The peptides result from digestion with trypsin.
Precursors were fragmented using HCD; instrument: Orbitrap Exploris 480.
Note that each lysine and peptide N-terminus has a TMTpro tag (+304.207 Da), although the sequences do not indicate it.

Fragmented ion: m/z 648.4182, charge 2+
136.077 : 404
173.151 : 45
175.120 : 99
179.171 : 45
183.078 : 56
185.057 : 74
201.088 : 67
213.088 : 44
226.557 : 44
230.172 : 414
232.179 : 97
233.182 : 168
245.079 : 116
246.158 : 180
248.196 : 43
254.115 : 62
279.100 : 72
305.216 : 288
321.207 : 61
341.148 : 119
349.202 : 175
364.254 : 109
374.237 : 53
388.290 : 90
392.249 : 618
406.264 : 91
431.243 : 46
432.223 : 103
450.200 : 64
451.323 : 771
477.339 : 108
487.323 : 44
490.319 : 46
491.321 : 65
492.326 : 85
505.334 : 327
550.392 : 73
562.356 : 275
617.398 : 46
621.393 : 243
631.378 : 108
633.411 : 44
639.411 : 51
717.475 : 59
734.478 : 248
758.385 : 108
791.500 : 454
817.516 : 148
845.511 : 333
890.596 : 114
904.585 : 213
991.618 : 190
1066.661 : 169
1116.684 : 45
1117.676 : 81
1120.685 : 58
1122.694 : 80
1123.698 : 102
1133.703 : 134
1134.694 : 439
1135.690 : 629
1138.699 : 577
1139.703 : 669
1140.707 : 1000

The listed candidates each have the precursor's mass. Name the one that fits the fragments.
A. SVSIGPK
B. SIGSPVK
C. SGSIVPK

Candidate B, SIGSPVK.

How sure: high, 98%
Peak assignments:
| m/z | ion |
|---|---|
| 305.216 | whole tag |
| 364.254 | a_1 |
| 392.249 | b_1 |
| 451.323 | y_1 |
| 477.339 | a_2 |
| 487.323 | b_2-18 |
| 505.334 | b_2 |
| 550.392 | y_2 |
| 562.356 | b_3 |
| 631.378 | b_4-18 |
| 639.411 | prec-18^2 |
| 734.478 | y_4 |
| 791.500 | y_5 |
| 817.516 | a_6 |
| 845.511 | b_6 |
| 904.585 | y_6 |